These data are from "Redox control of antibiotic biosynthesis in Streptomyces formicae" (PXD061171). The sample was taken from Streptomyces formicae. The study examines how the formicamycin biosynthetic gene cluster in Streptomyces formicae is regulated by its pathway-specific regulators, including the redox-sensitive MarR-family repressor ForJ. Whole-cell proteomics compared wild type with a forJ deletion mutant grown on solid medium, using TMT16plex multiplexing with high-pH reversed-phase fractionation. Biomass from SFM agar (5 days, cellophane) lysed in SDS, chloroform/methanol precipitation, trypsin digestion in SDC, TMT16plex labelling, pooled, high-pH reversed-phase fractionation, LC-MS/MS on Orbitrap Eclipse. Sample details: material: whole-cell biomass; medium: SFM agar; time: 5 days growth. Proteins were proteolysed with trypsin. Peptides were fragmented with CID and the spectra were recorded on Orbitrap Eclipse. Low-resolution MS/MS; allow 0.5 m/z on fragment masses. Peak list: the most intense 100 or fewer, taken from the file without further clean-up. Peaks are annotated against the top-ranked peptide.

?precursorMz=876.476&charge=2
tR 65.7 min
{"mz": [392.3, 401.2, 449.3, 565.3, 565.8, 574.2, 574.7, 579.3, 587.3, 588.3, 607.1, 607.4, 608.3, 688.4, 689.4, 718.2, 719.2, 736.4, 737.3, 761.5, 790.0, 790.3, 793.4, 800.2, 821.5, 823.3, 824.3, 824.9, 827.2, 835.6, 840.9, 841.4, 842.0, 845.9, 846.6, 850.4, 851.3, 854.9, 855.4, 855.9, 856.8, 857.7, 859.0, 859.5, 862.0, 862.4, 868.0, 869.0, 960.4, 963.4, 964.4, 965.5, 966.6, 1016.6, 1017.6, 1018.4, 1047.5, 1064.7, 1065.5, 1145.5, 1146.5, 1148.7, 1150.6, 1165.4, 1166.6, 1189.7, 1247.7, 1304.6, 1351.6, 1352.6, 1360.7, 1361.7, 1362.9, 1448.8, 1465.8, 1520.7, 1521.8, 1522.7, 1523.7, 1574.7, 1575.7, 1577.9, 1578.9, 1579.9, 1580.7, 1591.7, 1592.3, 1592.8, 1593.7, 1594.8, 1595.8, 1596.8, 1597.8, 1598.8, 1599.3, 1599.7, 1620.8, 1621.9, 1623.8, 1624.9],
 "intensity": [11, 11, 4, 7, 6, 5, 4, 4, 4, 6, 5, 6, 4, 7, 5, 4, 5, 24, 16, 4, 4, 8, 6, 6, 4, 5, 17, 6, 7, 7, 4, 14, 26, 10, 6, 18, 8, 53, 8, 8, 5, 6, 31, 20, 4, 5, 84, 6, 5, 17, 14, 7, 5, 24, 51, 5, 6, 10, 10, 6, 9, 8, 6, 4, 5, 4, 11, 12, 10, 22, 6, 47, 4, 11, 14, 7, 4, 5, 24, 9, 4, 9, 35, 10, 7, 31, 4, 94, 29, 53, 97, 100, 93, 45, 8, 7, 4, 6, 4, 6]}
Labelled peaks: 392.3 b1+ | 401.2 y3+ | 449.3 b2+ | 579.3 a4+ | 587.3 y5+ | 607.4 b4+ | 688.4 y6+ | 718.2 b5-H2O+ | 736.4 b5+ | 793.4 b6+ | 850.4 b7+ | 851.3 b7+ isotope | 963.4 b8+ | 1016.6 y10+ | 1064.7 b9+ | 1145.5 y11+ | 1351.6 b12+ | 1360.7 y14+ | 1577.9 b14+
Top candidate: [TMTpro]-SGGTEGGLTTGELLR (0.90)
Modifications: a TMTpro tag on the N-terminus
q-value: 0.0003
Source protein: Chorismate synthase (aroC, A0A291Q388)
Protein's organism: Streptomyces formicae
Stretches of unproven order: G3-T4, G11-E12